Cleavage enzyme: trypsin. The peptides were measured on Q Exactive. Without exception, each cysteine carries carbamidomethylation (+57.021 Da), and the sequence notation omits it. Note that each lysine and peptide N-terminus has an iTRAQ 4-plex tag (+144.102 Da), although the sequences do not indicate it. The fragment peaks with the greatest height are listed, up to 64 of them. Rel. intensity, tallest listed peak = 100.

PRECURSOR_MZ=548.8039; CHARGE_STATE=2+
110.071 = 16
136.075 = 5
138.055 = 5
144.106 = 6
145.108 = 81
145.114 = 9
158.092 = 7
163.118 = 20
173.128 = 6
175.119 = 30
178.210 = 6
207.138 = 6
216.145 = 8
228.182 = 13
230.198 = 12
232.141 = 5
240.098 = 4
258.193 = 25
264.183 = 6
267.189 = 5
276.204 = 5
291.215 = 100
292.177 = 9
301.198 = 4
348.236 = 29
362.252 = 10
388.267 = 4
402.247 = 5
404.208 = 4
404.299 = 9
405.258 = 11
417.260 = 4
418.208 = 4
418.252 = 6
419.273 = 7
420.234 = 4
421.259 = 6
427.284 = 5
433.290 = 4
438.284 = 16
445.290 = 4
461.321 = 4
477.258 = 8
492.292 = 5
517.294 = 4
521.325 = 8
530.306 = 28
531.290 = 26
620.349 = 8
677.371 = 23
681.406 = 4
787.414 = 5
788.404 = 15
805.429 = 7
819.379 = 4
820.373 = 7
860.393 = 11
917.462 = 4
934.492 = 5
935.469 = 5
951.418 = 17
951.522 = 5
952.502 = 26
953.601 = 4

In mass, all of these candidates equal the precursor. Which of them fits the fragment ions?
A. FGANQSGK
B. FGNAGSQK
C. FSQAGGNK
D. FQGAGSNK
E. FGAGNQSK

Chosen: D (FQGAGSNK). Matched ions (b and y): 6 for A, 4 for B, 4 for C, 9 for D and 7 for E.

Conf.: 99%
Ions assigned:
291.215 → y1+
405.258 → y2+
492.292 → y3+
620.349 → y5+
677.371 → y6+
805.429 → y7+
292.177 → b1+
420.234 → b2+
477.258 → b3+
787.414 → y7-H2O+
788.404 → y7-NH3+
264.183 → a1+
145.108 → tag ion